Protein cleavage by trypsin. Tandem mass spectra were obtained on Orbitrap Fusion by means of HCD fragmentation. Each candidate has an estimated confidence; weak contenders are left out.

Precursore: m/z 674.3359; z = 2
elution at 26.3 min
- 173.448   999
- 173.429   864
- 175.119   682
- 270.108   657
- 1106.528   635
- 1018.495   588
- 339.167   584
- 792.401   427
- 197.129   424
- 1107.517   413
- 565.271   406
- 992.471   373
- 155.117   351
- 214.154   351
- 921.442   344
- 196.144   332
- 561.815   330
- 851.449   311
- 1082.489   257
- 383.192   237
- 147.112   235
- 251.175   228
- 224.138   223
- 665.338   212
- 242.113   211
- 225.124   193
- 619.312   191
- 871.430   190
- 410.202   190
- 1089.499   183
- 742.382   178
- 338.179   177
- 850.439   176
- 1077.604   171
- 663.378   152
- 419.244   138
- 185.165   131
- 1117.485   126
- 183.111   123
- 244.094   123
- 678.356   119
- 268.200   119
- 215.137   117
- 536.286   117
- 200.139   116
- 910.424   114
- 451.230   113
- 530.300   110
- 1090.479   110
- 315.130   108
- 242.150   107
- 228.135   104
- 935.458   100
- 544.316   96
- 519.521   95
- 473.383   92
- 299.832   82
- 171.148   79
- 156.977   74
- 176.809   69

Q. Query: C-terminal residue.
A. R (arginine).

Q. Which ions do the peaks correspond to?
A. {"y1+": 175.12, "y3+": 451.23, "y4+": 565.27, "y5+": 678.36, "y6+": 792.40, "y7+": 921.44, "y8+": 992.47, "y9+": 1106.53, "b2+": 242.15, "y9-NH3+": 1089.50, "b2-H2O+": 224.14, "b2-NH3+": 225.12, "b3-H2O+": 338.18, "b3-NH3+": 339.17, "b4-NH3+": 410.20, "a2+": 214.15, "internal-NAE": 315.13}

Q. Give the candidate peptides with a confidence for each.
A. QLNAENINFER
Certainty: 99%
Not ruled out: none found

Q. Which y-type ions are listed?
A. y1, y3, y4, y5, y6, y7, y8 and y9.

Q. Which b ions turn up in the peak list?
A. b2.